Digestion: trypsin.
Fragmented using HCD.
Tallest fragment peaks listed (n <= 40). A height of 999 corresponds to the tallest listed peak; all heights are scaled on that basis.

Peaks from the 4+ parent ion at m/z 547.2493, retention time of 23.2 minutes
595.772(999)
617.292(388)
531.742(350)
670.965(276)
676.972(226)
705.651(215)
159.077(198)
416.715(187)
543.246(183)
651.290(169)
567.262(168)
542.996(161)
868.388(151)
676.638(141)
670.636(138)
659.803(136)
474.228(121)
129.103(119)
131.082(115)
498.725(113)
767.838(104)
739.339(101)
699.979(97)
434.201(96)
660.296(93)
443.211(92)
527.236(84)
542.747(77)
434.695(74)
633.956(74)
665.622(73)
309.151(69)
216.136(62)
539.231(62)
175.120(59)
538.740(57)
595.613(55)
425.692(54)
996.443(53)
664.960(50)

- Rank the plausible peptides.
  ASQDHLSEQGADDSKPETDR [99%]

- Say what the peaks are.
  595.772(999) y11 2+
617.292(388) y5
531.742(350) y9 2+
670.965(276) unassigned
676.972(226) y18 3+ M+1
705.651(215) y19 3+
159.077(198) b2
416.715(187) y7 2+
543.246(183) prec-NH3 4+ M+1
651.290(169) y12-NH3 2+
567.262(168) y10 2+
542.996(161) prec-NH3 4+
868.388(151) b8
676.638(141) y18 3+
670.636(138) unassigned
659.803(136) y12 2+
474.228(121) y8 2+
129.103(119) unassigned
131.082(115) a2
498.725(113) b9 2+
767.838(104) y14 2+
739.339(101) b7
699.979(97) unassigned
434.201(96) unassigned
660.296(93) unassigned
443.211(92) unassigned
527.236(84) b10 2+
542.747(77) prec-H2O 4+
434.695(74) b8 2+
633.956(74) y17 3+
665.622(73) unassigned
309.151(69) y5 2+
216.136(62) SK internal
539.231(62) b5
175.120(59) y1
538.740(57) unassigned
595.613(55) y16 3+
425.692(54) b8-H2O 2+
996.443(53) b9
664.960(50) unassigned

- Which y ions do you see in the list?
  y1, y5, y7, y8, y9, y10, y11, y12, y14, y16, y17, y18 and y19.